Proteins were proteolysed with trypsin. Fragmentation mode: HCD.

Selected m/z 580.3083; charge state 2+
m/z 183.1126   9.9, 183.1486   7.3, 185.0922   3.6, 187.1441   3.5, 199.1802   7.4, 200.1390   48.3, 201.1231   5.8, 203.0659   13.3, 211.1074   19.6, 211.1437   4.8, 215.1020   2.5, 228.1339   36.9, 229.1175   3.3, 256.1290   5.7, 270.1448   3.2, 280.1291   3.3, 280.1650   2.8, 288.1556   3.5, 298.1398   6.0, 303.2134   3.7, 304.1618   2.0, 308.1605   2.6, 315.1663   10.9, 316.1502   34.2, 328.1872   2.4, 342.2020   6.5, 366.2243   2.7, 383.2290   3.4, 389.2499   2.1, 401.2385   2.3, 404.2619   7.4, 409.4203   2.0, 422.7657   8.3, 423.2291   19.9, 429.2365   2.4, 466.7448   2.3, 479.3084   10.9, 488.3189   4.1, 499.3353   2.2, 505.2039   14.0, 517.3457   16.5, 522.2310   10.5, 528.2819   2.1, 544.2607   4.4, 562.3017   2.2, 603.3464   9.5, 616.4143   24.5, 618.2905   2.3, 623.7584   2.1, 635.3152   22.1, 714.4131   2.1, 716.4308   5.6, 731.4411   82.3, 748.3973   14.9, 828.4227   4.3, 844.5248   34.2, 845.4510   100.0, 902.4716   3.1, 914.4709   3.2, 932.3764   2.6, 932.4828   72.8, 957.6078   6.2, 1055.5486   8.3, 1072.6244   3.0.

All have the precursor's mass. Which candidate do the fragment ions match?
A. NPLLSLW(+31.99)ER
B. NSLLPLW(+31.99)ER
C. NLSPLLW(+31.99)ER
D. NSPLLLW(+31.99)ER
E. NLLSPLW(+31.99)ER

NLSPLLW(+31.99)ER, candidate C. Matched b and y ions: 3 for A, 6 for B, 10 for C, 4 for D and 6 for E.

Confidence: probable, 90%
Labelled peaks: 845.4510 y6, 932.4828 y7, 200.1390 a2, 228.1339 b2, 635.3152 y4, 423.2291 y6 2+, 211.1074 b2-NH3, 748.3973 y5, 505.2039 y3-NH3, 315.1663 b3, 522.2310 y3, 183.1126 int(LS-H2O), 183.1486 int(PL-CO), 298.1398 b3-NH3, 201.1231 int(LS), 211.1437 int(PL), 828.4227 y6-NH3, 185.0922 int(SP), 914.4709 y7-H2O, 618.2905 y4-NH3, 466.7448 y7 2+, 304.1618 y2